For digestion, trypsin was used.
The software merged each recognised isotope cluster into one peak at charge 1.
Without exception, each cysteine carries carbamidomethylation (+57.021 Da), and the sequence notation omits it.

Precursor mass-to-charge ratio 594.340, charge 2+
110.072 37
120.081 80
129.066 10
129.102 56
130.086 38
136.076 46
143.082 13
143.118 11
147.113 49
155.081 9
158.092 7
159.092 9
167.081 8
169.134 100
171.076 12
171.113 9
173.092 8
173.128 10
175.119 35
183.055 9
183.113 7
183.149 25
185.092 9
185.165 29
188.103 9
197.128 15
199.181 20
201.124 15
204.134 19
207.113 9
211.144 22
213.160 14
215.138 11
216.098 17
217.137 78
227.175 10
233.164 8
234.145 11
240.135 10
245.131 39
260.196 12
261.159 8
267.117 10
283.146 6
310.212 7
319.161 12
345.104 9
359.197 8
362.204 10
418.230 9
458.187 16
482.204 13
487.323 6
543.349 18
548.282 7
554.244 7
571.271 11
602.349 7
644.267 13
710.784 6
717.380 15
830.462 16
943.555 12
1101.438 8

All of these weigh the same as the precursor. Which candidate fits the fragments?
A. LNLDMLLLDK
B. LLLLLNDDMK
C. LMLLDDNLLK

Option C. Matched ions (b and y): 1 for A, 2 for B and 9 for C.

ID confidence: 0.99
Peak annotations: y1-H2O 129.102 | y1-NH3 130.086 | y1 147.113 | a2 217.137 | b2 245.131 | y2 260.196 | DDN internal 345.104 | y6(2+) 359.197 | LDDN internal 458.187 | y4 487.323 | y5 602.349 | y6 717.380 | y7 830.462 | y8 943.555